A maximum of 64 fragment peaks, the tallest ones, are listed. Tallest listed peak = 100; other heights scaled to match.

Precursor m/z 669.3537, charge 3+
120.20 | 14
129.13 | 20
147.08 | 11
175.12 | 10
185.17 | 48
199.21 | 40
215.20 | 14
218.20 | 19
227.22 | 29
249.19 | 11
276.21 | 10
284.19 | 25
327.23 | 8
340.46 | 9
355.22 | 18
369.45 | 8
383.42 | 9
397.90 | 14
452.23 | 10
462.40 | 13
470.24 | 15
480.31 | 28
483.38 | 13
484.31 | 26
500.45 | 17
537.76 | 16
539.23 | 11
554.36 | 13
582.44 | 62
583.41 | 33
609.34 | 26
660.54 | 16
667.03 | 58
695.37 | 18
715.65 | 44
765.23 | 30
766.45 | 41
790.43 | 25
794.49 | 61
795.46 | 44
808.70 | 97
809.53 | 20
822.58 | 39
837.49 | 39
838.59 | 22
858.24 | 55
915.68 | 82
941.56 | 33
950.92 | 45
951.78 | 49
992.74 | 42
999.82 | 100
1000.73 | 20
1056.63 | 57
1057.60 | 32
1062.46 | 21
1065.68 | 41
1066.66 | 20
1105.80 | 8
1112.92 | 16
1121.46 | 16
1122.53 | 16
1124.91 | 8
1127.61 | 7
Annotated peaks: 582.44 b5 | 794.49 y7 | 1056.63 y9 | 1065.68 b10 | 837.49 b8 | 941.56 y8 | 1057.60 y9 isotope | 480.31 y4 | 609.34 y5 | 838.59 b8 isotope | 1066.66 b10 isotope | 397.90 y7++ | 120.20 immonium F | 483.38 b4 | 276.21 y2 | 175.12 y1 | 340.46 b6++ | 369.45 y6++
Best hit: NVRLVPTGLDFGQEGFTR
Confidence: almost certain, 99%
PTMs: none | Monoisotopic mass: 2005.0381 Da | Explained intensity: 27% | Organism: Homo sapiens | Residues the ladder does not order: N1-L4, T7-G8, G15-F16

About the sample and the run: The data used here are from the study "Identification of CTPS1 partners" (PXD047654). Biological source: Homo sapiens. Recorded for this sample: strain: HEK293T; material: cells; extract: GFP-Trap immunoprecipitate, on-bead tryptic digest. Enzymatic digestion was performed using trypsin. Mass spectrometer: Orbitrap Fusion. Fragmentation method: HCD. MS2 resolution: low (0.5 m/z tolerance).